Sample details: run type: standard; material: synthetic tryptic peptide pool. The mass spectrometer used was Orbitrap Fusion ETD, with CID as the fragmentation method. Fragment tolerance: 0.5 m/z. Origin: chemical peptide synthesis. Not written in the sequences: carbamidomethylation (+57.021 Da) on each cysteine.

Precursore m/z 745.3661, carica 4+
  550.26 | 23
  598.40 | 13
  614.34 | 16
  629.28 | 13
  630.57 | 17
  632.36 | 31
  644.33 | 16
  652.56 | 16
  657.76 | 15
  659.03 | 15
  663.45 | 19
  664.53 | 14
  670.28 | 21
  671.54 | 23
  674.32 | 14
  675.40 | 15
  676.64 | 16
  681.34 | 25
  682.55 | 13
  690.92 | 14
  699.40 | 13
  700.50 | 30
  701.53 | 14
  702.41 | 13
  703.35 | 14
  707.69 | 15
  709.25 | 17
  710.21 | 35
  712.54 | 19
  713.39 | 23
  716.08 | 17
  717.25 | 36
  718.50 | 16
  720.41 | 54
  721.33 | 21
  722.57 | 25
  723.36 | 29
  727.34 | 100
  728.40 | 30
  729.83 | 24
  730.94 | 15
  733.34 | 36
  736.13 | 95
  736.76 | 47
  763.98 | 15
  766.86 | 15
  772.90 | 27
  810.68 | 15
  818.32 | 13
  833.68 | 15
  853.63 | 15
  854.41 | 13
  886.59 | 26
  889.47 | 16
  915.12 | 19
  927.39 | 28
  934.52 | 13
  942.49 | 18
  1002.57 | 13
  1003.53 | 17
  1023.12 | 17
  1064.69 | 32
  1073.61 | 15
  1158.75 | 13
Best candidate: ERLDYVEEHQNLSTNSETLGIEVFR, probable
Mods: none | Mass error: -2.2 ppm | Intensity explained: 25% | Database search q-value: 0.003 | Neutral mass: 2977.435 Da
Peak assignments:
550.26  y4
663.45  y5 +I
720.41  y6 +G
833.68  y7 +L
934.52  y8 +T
727.34  y13²⁺
763.98  b12²⁺
915.12  b15²⁺ +STN
1023.12  b17²⁺ +SE
1073.61  b18²⁺ +T
1158.75  b20²⁺ +LG
1064.69  b18-H2O²⁺
721.33  y6 M+1